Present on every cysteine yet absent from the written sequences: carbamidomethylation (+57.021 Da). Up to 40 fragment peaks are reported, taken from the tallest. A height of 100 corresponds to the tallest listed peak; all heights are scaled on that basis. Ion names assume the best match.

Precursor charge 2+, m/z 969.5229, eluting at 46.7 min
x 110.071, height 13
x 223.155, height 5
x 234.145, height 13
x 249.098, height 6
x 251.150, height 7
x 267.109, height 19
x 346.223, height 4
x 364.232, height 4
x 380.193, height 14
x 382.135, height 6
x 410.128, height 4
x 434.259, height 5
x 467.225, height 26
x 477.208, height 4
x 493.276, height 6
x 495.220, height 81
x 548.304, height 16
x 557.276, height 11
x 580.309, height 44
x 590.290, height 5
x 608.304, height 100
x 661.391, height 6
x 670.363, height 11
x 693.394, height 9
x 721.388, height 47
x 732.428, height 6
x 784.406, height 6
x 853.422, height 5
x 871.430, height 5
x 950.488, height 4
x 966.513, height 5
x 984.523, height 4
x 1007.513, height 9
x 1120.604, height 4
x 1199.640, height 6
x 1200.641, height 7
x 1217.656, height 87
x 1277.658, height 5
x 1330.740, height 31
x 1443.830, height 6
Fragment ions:
- 608.304: b5
- 1217.656: y12
- 495.220: b4
- 721.388: b6
- 580.309: a5
- 1330.740: y13
- 467.225: a4
- 267.109: EH internal
- 548.304: y5
- 380.193: EHI internal
- 234.145: y2
- 110.071: H immonium
- 557.276: PLGSMA internal
- 1007.513: y10
- 693.394: a6
- 1200.641: y12-NH3
- 251.150: HI internal
- 1199.640: y12-H2O
- 732.428: y7
- 661.391: y6
- 1443.830: y14
- 249.098: EH-H2O internal
- 493.276: EHII internal
- 382.135: DEH internal
- 1277.658: b12
- 434.259: y4
- 590.290: b5-H2O
- 223.155: HI-CO internal
- 364.232: HII internal
- 477.208: b4-H2O
- 1120.604: y11
Assignment: LDEHIIPLGSMAINSISK
P(correct): 0.99
Mass error: +1.1 ppm | Bonds covered: 10 of 17 | Neutral mass: 1937.031 Da

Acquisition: Experimental condition: run type: standard. Acquired with HCD fragmentation. No biological sample was used; the peptides were synthesised.